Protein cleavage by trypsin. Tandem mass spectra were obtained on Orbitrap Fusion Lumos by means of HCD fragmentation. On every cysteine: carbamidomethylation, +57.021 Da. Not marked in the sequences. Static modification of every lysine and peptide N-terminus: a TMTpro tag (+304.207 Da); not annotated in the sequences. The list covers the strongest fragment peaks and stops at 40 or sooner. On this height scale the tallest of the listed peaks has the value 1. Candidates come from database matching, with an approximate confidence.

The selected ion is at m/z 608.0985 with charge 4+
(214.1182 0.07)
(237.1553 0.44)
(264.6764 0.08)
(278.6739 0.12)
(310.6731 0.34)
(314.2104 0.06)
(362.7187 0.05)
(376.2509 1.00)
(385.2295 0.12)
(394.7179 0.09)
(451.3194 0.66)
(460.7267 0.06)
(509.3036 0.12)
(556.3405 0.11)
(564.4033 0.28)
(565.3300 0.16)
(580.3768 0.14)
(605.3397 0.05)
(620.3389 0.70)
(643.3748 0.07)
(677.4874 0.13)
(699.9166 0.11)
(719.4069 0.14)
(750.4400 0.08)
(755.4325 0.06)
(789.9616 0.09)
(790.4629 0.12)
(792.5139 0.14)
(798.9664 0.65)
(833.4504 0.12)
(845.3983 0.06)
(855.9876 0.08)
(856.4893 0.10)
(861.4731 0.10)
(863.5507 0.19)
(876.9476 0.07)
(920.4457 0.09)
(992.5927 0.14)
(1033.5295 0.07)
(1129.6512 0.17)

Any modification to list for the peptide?
Yes, namely oxidation on M3.

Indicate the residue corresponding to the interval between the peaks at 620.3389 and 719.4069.
Peak-to-peak difference 99.0680; matches valine (V), residue mass 99.0684.

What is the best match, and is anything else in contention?
APM(+15.99)VNPTLGVHEADLLK (high, 99%)

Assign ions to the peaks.
y1 at 451.3194, y2 at 564.4033, y3 at 677.4874, y4 at 792.5139, y5 at 863.5507, y6 at 992.5927, y7 at 1129.6512, y7++ at 565.3300, y9++ at 643.3748, y10++ at 699.9166, y11++ at 750.4400, y12++ at 798.9664, y13++ at 855.9876, b1 at 376.2509, b3 at 620.3389, b4 at 719.4069, b5 at 833.4504, b14++ at 876.9476, y12-H2O++ at 789.9616, b3-CH4SO at 556.3405, VN internal at 214.1182, PTLGVH internal at 605.3397, y12-H2O++ iso1 at 790.4629, y13++ iso1 at 856.4893